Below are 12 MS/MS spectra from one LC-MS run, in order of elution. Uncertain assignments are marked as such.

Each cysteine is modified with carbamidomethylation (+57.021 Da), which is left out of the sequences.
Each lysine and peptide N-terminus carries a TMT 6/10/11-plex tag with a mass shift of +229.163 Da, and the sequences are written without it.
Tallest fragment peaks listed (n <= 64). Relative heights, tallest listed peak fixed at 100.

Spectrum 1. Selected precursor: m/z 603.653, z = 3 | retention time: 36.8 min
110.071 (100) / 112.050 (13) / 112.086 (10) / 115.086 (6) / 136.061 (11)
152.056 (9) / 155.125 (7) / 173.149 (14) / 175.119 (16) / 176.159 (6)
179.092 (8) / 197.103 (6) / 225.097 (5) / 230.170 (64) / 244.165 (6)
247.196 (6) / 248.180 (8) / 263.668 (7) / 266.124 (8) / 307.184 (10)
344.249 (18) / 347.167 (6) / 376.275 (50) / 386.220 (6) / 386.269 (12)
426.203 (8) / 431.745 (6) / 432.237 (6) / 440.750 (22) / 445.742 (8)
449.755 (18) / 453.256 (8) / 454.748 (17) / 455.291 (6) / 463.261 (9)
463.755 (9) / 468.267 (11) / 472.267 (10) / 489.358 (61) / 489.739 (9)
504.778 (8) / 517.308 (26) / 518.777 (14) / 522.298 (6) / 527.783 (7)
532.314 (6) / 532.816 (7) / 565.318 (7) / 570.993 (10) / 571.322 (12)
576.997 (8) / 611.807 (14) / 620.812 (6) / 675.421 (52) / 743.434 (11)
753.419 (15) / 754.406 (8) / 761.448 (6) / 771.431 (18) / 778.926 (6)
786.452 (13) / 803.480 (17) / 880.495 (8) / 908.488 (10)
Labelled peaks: y1 +K (376.275) | y2 +I (489.358) | y4 +AD (675.421) | y5 +Q (803.480) | b1 +R (386.269) | y5-NH3 (786.452) | b2-H3PO4 (455.291) | b3-H3PO4 2+ (263.668) | b4-H3PO4 2+ (307.184) | b4-H2O 2+ (347.167) | b6-H3PO4 (771.431) | b6-H3PO4 2+ (386.220) | b6-H2O 2+ (426.203) | b7-H3PO4 (908.488) | b7-H3PO4 2+ (454.748) | b8-H3PO4 2+ (518.777) | b10-H3PO4 2+ (611.807) | parent-H3PO4 3+ (570.993) | internal-SH-CO (197.103) | internal-SH (225.097) | internal-HQ (266.124) | imm H (110.071) | imm R-NH3 (112.086) | cleaved tag (230.170)
Candidate sequences:
1. RS[+79.9663]ASASHQADIK [90%]
2. RSAS[+79.9663]ASHQADIK [5%]
Modified residues: phosphorylation on S2 | Monoisotopic mass: 1807.9348 Da | Bond coverage: 5 of 11 | Neutral mass: 1807.937 Da | Order not fixed by the main ion series: S2-H7, A9-D10

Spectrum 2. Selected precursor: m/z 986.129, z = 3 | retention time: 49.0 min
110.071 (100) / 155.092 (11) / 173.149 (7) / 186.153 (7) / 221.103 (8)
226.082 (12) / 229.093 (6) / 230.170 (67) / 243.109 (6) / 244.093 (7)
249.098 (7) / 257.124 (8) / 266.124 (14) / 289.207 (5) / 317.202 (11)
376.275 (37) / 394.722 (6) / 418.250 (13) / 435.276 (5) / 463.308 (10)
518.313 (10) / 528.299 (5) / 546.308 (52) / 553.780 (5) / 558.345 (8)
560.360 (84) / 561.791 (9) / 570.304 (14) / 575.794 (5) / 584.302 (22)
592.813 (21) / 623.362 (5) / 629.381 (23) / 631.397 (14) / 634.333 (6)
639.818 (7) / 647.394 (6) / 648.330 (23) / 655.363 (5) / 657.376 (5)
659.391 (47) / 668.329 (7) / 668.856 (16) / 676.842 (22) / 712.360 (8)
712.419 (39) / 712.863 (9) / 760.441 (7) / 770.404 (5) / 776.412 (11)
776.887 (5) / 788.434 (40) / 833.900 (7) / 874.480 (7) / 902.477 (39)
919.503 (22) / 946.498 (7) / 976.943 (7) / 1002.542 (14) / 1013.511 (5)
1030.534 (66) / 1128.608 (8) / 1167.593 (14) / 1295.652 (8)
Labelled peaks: y1 +K (376.275) | y2 +S (463.308) | y3 +P (560.360) | b1 +S (317.202) | b2 +T (418.250) | b3 +Q (546.308) | b4 +I (659.391) | b5 +E (788.434) | b6 +N (902.477) | b7 +Q (1030.534) | b8 +H (1167.593) | b8 2+ (584.302) | b9 +Q (1295.652) | b9 2+ (648.330) | b10 2+ +G (676.842) | b11 2+ +A (712.360) | b13 2+ +QD (833.900) | y4-H3PO4 (629.381) | y5-H3PO4 (776.412) | b3-H2O (528.299) | b7-NH3 (1013.511) | b9-NH3 2+ (639.818) | b10-NH3 2+ (668.329) | b16-NH3 2+ (976.943) | a1 (289.207) | a3 (518.313) | a4 (631.397) | a5 (760.441) | a6 (874.480) | a7 (1002.542) | internal-EN-H2O (226.082) | internal-NQ (243.109) | internal-EN (244.093) | internal-QGA (257.124) | internal-QH (266.124) | imm H (110.071) | cleaved tag (230.170) | b11 2+ iso1 (712.863)
Candidate sequences:
1. STQIENQHQGAQDTSDLM[+15.9949]S[+79.9663]PSK [75%]
2. STQIENQHQGAQDTS[+79.9663]DLM[+15.9949]SPSK [15%]
3. STQIENQHQGAQDT[+79.9663]SDLM[+15.9949]SPSK [10%]
Neutral mass: 2955.365 Da

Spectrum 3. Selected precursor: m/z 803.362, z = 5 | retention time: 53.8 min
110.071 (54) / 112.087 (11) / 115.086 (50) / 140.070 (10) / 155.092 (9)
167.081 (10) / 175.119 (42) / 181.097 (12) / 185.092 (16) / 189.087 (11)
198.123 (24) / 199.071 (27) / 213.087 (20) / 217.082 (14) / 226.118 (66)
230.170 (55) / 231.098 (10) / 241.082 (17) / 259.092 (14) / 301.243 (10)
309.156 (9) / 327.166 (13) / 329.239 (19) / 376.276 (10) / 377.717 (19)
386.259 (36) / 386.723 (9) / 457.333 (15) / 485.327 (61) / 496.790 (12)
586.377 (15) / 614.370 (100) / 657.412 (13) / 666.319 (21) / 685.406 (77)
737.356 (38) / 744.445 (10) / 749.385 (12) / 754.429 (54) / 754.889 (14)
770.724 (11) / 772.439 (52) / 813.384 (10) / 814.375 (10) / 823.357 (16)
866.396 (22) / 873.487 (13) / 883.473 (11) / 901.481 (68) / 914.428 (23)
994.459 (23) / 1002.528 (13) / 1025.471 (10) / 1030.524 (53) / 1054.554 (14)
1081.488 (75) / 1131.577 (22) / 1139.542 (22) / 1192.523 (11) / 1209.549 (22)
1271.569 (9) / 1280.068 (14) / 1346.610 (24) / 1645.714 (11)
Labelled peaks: y1 +R (175.119) | y3 2+ +FE (226.118) | y5 +SQ (666.319) | y6 +A (737.356) | y7 +E (866.396) | y8 +Q (994.459) | y9 +S (1081.488) | y10 +Q (1209.549) | y11 +H (1346.610) | y14 +PSD (1645.714) | y14 2+ (823.357) | b1 +V (329.239) | b2 +G (386.259) | b3 +V (485.327) | b4 +E (614.370) | b5 +A (685.406) | b6 +S (772.439) | b7 +E (901.481) | b8 +E (1030.524) | b9 +T (1131.577) | y10-NH3 (1192.523) | y24-H3PO4 2+ (1280.068) | b6-H2O (754.429) | b7-H2O (883.473) | a1 (301.243) | a3 (457.333) | a4 (586.377) | a5 (657.412) | a6 (744.445) | a7 (873.487) | a8 (1002.528) | internal-PS-H2O (167.081) | internal-PS (185.092) | internal-TS (189.087) | internal-SE-H2O (199.071) | internal-ET-H2O (213.087) | internal-SE (217.082) | internal-ET (231.098) | internal-EE-H2O (241.082) | internal-EE (259.092) | internal-TPQ-H2O (309.156) | internal-TPQ (327.166) | imm H (110.071) | imm R-NH3 (112.087) | cleaved tag (230.170)
Candidate sequences:
1. VGVEASEETPQTSSSSARPGT[+79.9663]PSDHQSQEASQFER [30%]
2. VGVEASEETPQTS[+79.9663]SSSARPGTPSDHQSQEASQFER [15%]
3. VGVEASEETPQTSS[+79.9663]SSARPGTPSDHQSQEASQFER [15%]
4. VGVEASEETPQTSSS[+79.9663]SARPGTPSDHQSQEASQFER [15%]
Neutral mass: 4011.774 Da

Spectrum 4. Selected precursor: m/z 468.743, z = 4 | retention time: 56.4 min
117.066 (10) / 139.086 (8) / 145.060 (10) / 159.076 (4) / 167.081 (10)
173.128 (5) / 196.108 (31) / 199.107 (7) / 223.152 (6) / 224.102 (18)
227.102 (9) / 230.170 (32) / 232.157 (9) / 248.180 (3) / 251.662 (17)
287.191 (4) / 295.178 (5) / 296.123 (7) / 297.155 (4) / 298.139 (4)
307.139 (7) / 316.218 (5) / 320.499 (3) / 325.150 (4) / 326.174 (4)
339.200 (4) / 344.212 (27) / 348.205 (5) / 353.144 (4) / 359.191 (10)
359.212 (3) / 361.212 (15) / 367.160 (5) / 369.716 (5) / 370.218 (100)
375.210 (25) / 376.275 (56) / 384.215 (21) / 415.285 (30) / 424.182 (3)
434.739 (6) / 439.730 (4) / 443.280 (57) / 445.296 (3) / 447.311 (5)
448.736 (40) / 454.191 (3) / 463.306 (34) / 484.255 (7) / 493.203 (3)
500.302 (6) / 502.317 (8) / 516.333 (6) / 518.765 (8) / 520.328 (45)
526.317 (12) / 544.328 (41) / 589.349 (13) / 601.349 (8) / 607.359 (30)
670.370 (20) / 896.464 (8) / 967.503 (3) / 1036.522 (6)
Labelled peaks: y1 +K (376.275) | y2 +S (463.306) | y2 2+ (232.157) | y3 +G (520.328) | y4 +S (607.359) | b1 +G (287.191) | b2 +G (344.212) | b3 +V (443.280) | b4 +T (544.328) | b5 +G (601.349) | y2-H2O (445.296) | y2-H2O 2+ (223.152) | y3-H2O (502.317) | y3-H2O 2+ (251.662) | y4-H2O (589.349) | y4-H2O 2+ (295.178) | b4-H2O (526.317) | b6-H3PO4 (670.370) | b8-H3PO4 (896.464) | b9-H3PO4 (967.503) | a2 (316.218) | a3 (415.285) | a4 (516.333) | internal-SG-CO (117.066) | internal-SG (145.060) | internal-TG (159.076) | internal-PE-CO (199.107) | internal-PE (227.102) | internal-PEA (298.139) | internal-ASIS (359.191) | cleaved tag (230.170)
Candidate sequences:
1. GGVTGS[+79.9663]PEASISGSK [99%]
Modified residues: phosphorylation on S6 | Monoisotopic mass: 1870.9443 Da | Bond coverage: 9 of 14 | Neutral mass: 1870.943 Da | Order not fixed by the main ion series: S6-I11

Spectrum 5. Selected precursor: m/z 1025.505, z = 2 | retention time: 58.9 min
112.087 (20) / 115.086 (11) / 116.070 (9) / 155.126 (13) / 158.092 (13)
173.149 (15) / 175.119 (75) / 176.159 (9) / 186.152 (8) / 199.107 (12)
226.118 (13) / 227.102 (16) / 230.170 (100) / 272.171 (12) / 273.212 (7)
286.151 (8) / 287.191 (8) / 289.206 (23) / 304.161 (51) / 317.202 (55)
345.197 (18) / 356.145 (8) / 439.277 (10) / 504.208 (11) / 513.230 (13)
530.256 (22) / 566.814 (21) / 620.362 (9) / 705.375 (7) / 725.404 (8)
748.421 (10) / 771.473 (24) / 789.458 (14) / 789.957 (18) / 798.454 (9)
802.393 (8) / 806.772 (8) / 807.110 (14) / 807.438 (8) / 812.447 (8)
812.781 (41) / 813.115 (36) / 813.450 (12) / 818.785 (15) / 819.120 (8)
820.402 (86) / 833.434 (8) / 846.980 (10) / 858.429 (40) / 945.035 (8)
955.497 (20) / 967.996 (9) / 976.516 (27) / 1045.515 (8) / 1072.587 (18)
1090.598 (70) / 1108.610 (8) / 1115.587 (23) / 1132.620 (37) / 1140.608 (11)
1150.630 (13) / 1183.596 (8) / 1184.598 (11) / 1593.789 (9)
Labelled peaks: y1 +R (175.119) | y2 +P (272.171) | y6 (725.404) | b1 +S (317.202) | b5 (705.375) | b6 +D (820.402) | b8 +PQ (1045.515) | y1-NH3 (158.092) | y10-H3PO4 (1132.620) | y10-H3PO4 2+ (566.814) | b6-H2O (802.393) | a1 (289.206) | parent-H3PO4 2+ (976.516) | internal-PSFGD (504.208) | imm R-NH3 (112.087) | cleaved tag (230.170)
Candidate sequences:
1. SPSFGDPQLS[+79.9663]PEARPR [90%]
Modified residues: phosphorylation on S10 | Monoisotopic mass: 2048.9884 Da | Bond coverage: 7 of 15 | Neutral mass: 2048.995 Da | Order not fixed by the main ion series: P2-G5, P7-Q8, L9-S10, P11-R14

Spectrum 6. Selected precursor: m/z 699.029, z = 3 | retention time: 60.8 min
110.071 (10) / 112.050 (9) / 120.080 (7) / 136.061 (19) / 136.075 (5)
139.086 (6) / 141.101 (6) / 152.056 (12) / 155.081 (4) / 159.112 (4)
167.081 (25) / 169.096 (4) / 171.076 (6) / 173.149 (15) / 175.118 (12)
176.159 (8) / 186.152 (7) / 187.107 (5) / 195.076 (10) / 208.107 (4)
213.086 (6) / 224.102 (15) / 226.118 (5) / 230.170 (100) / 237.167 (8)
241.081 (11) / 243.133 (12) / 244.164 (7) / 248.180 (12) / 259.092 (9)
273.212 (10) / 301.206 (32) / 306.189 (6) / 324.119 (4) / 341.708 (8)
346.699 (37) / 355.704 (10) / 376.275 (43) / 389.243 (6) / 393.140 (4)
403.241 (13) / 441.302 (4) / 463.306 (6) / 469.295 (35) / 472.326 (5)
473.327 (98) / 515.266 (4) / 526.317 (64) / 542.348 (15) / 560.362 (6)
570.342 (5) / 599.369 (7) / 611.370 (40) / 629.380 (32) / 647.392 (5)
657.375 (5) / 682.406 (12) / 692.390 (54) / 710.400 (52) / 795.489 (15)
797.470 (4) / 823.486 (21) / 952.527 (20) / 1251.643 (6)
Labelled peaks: y1 +K (376.275) | y2 +P (473.327) | y2 2+ (237.167) | y3 +S (560.362) | y4 +S (647.392) | b1 +A (301.206) | b3 +PA (469.295) | b4 +G (526.317) | b6 +PS (710.400) | b7 +L (823.486) | b8 +E (952.527) | y3-H2O (542.348) | y4-H2O (629.380) | b6-H2O (692.390) | b11-H3PO4 (1251.643) | a1 (273.212) | a3 (441.302) | a6 (682.406) | a7 (795.489) | internal-PA-CO (141.101) | internal-GP (155.081) | internal-SV-CO (159.112) | internal-PA (169.096) | internal-SV (187.107) | internal-PAG (226.118) | internal-EE-H2O (241.081) | internal-LE (243.133) | internal-EE (259.092) | cleaved tag (230.170)
Candidate sequences:
1. APAGPSLEET[+79.9663]SVSSPK [40%]
2. APAGPSLEETS[+79.9663]VSSPK [30%]
3. APAGPSLEETSVSS[+79.9663]PK [15%]
4. APAGPSLEETSVS[+79.9663]SPK [10%]
Neutral mass: 2094.065 Da

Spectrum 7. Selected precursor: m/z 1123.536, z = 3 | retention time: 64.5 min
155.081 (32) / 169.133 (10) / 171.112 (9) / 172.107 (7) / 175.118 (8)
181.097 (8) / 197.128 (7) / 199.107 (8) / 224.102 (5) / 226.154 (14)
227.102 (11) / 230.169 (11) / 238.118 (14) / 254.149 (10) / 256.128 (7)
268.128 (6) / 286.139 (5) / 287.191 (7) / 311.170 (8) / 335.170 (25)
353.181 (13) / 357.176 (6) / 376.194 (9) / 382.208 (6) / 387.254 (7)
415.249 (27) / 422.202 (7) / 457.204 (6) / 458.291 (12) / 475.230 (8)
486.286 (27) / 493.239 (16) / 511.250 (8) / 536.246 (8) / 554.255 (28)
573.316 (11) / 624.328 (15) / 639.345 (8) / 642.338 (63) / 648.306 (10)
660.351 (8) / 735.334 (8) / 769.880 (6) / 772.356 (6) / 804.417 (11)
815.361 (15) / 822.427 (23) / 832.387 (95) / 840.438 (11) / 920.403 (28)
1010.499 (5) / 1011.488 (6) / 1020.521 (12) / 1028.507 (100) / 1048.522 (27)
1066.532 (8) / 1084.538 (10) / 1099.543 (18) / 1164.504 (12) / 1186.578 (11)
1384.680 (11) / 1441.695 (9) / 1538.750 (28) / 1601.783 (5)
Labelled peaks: y1 +R (175.118) | y4 +SGG (376.194) | y7 +GSQ (648.306) | y8 +S (735.334) | y9 +P (832.387) | y11 +PV (1028.507) | y12 +A (1099.543) | y13 +S (1186.578) | y15 +PT (1384.680) | y16 +G (1441.695) | y17 +P (1538.750) | y17 2+ (769.880) | b1 +G (287.191) | b2 +Q (415.249) | b3 +A (486.286) | b4 +S (573.316) | b9 (1164.504) | y9-NH3 (815.361) | y11-H2O (1010.499) | y11-NH3 (1011.488) | b5-H3PO4 (642.338) | b7-H3PO4 (840.438) | b7-H2O (920.403) | b9-H3PO4 (1066.532) | a2 (387.254) | a3 (458.291) | internal-PG (155.081) | internal-PV-CO (169.133) | internal-PT-CO (171.112) | internal-PT-H2O (181.097) | internal-PV (197.128) | internal-PT (199.107) | internal-PE (227.102) | internal-GPT-H2O (238.118) | internal-PGV (254.149) | internal-GPT (256.128) | internal-GDL (286.139) | internal-PGVG (311.170) | internal-PGPT (353.181) | internal-AGDL (357.176) | internal-PGVGA (382.208) | internal-PSGSQ (457.204) | internal-PGPTSA (511.250) | cleaved tag (230.169)
Candidate sequences:
1. GQASS[+79.9663]PTPEPGVGAGDLPGPTSAPVPSGSQSGGR [70%]
2. GQASSPT[+79.9663]PEPGVGAGDLPGPTSAPVPSGSQSGGR [30%]
Neutral mass: 3367.586 Da

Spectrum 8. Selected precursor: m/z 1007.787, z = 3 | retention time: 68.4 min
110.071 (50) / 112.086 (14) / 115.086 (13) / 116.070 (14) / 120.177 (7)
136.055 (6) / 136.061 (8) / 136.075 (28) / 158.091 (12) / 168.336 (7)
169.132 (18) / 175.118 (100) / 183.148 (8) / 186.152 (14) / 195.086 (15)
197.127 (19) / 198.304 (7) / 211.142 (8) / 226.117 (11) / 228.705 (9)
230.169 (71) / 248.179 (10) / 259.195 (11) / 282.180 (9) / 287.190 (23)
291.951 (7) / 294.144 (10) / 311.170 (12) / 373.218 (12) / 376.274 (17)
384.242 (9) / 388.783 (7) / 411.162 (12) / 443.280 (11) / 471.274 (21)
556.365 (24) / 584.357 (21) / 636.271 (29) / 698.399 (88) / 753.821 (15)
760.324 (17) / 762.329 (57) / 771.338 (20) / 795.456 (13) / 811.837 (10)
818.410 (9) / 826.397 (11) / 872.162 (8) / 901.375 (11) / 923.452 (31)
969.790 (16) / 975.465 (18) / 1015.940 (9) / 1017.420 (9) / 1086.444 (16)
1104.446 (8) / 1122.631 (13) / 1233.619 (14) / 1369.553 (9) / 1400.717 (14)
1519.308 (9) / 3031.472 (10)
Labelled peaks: y1 +R (175.118) | y6 (760.324) | y8 +QE (1017.420) | y9 +S (1104.446) | b1 +G (287.190) | b2 +P (384.242) | b3 +S (471.274) | b4 +L (584.357) | b5 +N (698.399) | b6 +P (795.456) | b9 +VLD (1122.631) | b11 +YD (1400.717) | y1-NH3 (158.091) | y9-H2O (1086.444) | y13-H3PO4 2+ (762.329) | y15-H3PO4 2+ (901.375) | a1 (259.195) | a3 (443.280) | a4 (556.365) | internal-PV-CO (169.132) | internal-HG (195.086) | internal-PV (197.127) | internal-NPV (311.170) | imm H (110.071) | imm R-NH3 (112.086) | imm Y (136.075) | cleaved tag (230.169)
Candidate sequences:
1. GPSLNPVLDYDHGS[+79.9663]RSQESGYYDR [70%]
2. GPSLNPVLDYDHGSRS[+79.9663]QESGYYDR [30%]
Neutral mass: 3020.339 Da

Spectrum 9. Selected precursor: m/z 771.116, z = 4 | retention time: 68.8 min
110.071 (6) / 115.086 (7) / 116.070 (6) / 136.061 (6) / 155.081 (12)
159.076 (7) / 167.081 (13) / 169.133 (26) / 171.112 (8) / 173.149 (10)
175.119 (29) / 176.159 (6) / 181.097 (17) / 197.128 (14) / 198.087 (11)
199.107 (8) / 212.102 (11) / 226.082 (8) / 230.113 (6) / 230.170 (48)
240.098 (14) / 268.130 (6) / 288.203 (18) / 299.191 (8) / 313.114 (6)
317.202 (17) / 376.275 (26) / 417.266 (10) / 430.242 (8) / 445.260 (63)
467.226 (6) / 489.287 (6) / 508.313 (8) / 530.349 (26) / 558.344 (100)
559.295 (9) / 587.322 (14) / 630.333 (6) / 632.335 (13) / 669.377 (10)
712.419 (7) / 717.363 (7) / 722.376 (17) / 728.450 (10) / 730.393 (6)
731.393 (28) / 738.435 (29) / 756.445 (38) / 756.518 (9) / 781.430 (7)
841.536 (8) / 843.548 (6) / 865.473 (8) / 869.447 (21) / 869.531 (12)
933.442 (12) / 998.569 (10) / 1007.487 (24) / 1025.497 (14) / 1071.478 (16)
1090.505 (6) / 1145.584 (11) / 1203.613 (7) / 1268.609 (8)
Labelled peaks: y1 +R (175.119) | y2 +L (288.203) | y5 +SQE (632.335) | y8 +PGM[+15.9949] (933.442) | y8 2+ (467.226) | b1 +S (317.202) | b2 +Q (445.260) | b3 +L (558.344) | b5 +PT (756.445) | b6 +L (869.531) | b7 +E (998.569) | y8-CH4SO (869.447) | b5-H2O (738.435) | a2 (417.266) | a3 (530.349) | a5 (728.450) | a6 (841.536) | internal-PG (155.081) | internal-GT (159.076) | internal-PV-CO (169.133) | internal-PT-CO (171.112) | internal-PT-H2O (181.097) | internal-PV (197.128) | internal-PT (199.107) | internal-NP (212.102) | internal-TQ (230.113) | cleaved tag (230.170)
Candidate sequences:
1. SQLPTLEQDGGTQNPVSS[+79.9663]PGM[+15.9949]SQELR [70%]
2. SQLPTLEQDGGTQNPVS[+79.9663]SPGM[+15.9949]SQELR [15%]
3. SQLPTLEQDGGT[+79.9663]QNPVSSPGM[+15.9949]SQELR [5%]
Neutral mass: 3080.435 Da

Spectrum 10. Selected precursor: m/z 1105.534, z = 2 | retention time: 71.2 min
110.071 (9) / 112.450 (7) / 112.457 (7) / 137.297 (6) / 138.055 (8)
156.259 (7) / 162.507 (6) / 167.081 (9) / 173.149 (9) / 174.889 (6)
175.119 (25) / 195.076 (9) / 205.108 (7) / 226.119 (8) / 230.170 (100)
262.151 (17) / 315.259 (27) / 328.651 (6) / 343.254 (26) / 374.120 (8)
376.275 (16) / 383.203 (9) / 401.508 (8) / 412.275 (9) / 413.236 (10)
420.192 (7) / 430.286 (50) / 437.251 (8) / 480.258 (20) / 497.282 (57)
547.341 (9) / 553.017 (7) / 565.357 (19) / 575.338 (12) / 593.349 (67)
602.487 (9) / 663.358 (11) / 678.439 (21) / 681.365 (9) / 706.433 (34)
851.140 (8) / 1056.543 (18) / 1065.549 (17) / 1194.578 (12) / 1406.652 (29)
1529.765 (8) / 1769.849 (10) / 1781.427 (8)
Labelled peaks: y1 +R (175.119) | y4 +PPQ (497.282) | y6 +PS (681.365) | b1 +I (343.254) | b2 +S (430.286) | b3 +Y (593.349) | b4 +I (706.433) | y3-NH3 (383.203) | y4-NH3 (480.258) | y6-H2O (663.358) | y11-H3PO4 (1194.578) | y13-H3PO4 (1406.652) | b2-H2O (412.275) | b3-H2O (575.338) | a1 (315.259) | a3 (565.357) | a4 (678.439) | parent-H3PO4 2+ (1056.543) | internal-PQ (226.119) | internal-DEE (374.120) | cleaved tag (230.170)
Candidate sequences:
1. ISYIPDEEVSS[+79.9663]PSPPQR [60%]
2. ISYIPDEEVSSPS[+79.9663]PPQR [20%]
3. ISYIPDEEVS[+79.9663]SPSPPQR [15%]
Neutral mass: 2209.053 Da

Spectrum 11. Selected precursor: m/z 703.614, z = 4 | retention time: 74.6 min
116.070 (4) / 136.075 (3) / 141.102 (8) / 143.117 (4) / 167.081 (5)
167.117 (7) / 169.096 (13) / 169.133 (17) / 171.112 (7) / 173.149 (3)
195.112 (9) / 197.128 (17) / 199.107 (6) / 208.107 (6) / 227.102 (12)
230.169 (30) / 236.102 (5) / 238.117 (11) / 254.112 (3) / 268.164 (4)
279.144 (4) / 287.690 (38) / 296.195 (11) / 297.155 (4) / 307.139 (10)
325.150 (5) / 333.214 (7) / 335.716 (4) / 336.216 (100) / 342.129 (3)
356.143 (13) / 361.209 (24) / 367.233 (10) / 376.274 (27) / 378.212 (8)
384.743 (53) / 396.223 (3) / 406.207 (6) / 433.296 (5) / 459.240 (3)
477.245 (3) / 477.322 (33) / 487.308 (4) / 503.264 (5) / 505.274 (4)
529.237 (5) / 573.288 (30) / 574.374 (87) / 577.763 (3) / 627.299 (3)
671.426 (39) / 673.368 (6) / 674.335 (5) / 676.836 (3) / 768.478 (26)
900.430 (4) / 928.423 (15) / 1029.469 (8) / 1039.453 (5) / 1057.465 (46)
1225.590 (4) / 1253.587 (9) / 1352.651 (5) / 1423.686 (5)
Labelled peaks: y1 +K (376.274) | y2 +T (477.322) | y3 +P (574.374) | y3 2+ (287.690) | y4 +P (671.426) | y4 2+ (336.216) | y5 +P (768.478) | y5 2+ (384.743) | b1 +M (361.209) | b3 +PD (573.288) | b6 +EPE (928.423) | b7 +E (1057.465) | b9 +PV (1253.587) | b10 +V (1352.651) | b11 +A (1423.686) | b7-H2O (1039.453) | a1 (333.214) | a6 (900.430) | a7 (1029.469) | a9 (1225.590) | internal-PA-CO (141.102) | internal-VA-CO (143.117) | internal-PP-CO (167.117) | internal-PA (169.096) | internal-PV-CO (169.133) | internal-VA (171.112) | internal-PP (195.112) | internal-PV (197.128) | internal-PT (199.107) | internal-EP (227.102) | internal-PAV (268.164) | internal-PVV (296.195) | internal-PDE (342.129) | internal-EPE (356.143) | internal-PVVA (367.233) | cleaved tag (230.169)
Candidate sequences:
1. MPDEPEEPVVAVSS[+79.9663]PAVPPPTK [75%]
2. MPDEPEEPVVAVS[+79.9663]SPAVPPPTK [25%]
Neutral mass: 2810.427 Da

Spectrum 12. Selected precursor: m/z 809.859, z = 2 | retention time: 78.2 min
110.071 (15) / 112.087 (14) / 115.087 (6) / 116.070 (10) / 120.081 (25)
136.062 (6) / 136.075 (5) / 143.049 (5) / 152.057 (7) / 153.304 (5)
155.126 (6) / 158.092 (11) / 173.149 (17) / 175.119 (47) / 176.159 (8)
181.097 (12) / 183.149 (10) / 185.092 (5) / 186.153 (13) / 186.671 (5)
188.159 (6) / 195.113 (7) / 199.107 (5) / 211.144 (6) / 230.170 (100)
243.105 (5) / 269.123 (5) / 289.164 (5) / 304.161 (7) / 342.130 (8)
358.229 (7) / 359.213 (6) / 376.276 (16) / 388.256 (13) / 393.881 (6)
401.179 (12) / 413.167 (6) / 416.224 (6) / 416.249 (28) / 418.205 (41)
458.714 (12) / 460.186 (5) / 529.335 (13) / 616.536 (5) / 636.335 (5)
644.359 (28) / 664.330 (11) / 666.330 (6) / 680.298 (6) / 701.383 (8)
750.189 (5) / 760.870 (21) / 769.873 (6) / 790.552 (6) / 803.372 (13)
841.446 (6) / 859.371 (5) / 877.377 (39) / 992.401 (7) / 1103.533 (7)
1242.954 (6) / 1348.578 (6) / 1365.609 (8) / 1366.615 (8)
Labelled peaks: y1 +R (175.119) | y2 +E (304.161) | y3 +N (418.205) | y5 +FD (680.298) | b1 +W (416.249) | b2 +L (529.335) | b3 +D (644.359) | b4 +G (701.383) | y1-NH3 (158.092) | y3-NH3 (401.179) | y8-H3PO4 (877.377) | y9-H3PO4 (992.401) | b6-H3PO4 (841.446) | b8-H3PO4 (1103.533) | a1 (388.256) | parent-H3PO4 2+ (760.870) | imm R-NH3 (112.087) | imm F (120.081) | cleaved tag (230.170)
Candidate sequences:
1. WLDGAS[+79.9663]FDNER [99%]
Modified residues: phosphorylation on S6 | Monoisotopic mass: 1617.7027 Da | Bond coverage: 8 of 10 | Neutral mass: 1617.703 Da | Order not fixed by the main ion series: A5-S6, F7-D8

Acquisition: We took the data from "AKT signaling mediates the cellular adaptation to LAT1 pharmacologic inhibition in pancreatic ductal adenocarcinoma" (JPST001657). Sampled organism(s): Homo sapiens. Digestion: trypsin. Instrument for these spectra: Q Exactive.